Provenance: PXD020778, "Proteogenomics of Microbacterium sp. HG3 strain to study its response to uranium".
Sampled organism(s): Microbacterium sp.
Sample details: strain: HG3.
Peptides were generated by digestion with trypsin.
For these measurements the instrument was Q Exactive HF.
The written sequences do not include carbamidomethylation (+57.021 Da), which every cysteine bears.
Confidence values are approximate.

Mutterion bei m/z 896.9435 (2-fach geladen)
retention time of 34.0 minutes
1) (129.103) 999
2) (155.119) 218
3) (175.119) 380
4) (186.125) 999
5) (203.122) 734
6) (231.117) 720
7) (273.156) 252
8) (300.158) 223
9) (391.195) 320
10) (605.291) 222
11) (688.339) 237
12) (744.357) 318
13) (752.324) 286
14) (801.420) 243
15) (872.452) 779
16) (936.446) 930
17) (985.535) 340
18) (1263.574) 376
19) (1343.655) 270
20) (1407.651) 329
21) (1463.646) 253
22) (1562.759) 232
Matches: {"ISGKDDQIALM[Oxidation]VDSER": "90%"}
Mods: oxidation on M11 | Molecular formula: C73H125N21O29S | Precursor mass error: +2.9 ppm | Bond coverage: 7 of 15
Peak annotations: 175.119: y1; 273.156: SGK internal; 391.195: y3; 605.291: y5; 744.357: b7; 752.324: y6; 872.452: y8-CH4SO; 936.446: y8; 985.535: y9-CH4SO; 1343.655: y12-CH4SO; 1407.651: y12